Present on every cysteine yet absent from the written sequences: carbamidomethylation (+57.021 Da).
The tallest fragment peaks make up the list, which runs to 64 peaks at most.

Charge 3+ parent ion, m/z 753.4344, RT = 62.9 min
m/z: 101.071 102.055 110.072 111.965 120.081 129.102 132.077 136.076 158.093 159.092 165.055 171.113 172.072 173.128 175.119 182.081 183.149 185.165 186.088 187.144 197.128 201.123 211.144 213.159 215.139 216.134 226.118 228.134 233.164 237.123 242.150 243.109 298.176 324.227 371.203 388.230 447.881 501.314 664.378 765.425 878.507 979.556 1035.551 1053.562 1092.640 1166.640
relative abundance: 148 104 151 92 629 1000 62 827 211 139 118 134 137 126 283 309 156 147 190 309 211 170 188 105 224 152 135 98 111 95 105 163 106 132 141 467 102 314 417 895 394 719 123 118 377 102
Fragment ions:
m/z 101.07: imm Q
m/z 136.08: imm Y
m/z 158.09: y1-NH3
m/z 171.11: internal-LG
m/z 173.13: internal-SI-CO
m/z 175.12: y1
m/z 183.15: internal-PL-CO
m/z 186.09: internal-QG
m/z 187.14: internal-LT-CO
m/z 197.13: internal-LT-H2O
m/z 201.12: internal-SI
m/z 211.14: internal-PL
m/z 215.14: internal-LT
m/z 216.13: internal-SK
m/z 228.13: internal-LN
m/z 243.11: internal-NQ
m/z 324.23: internal-PLL
m/z 371.20: y4-NH3
m/z 388.23: y4
m/z 501.31: y5
m/z 664.38: y6
m/z 765.43: y7
m/z 878.51: y8
m/z 979.56: y9
m/z 1035.55: b11-H2O
m/z 1053.56: b11
m/z 1092.64: y10
Matches: {"ASKPLLNQGGSILTLTYLGGVR": "fairly high, 90%"}
Formula: C101H172N28O30
Calculated monoisotopic mass: 2257.2794 Da
Precursor error: +0.9 ppm
Bonds covered: 9 of 21
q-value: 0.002
Measured neutral mass: 2257.281 Da

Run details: Sample origin: Synechococcus elongatus PCC 7942 = FACHB-805. Recorded for this sample: strain: PCC 7942; material: isolated thylakoid membranes; genotype: wild type; medium: BG11; treatment: growth light (40 µmol photons m-2 s-1); time: 14 days. The proteins underwent trypsin digestion. MS/MS acquired on Q Exactive.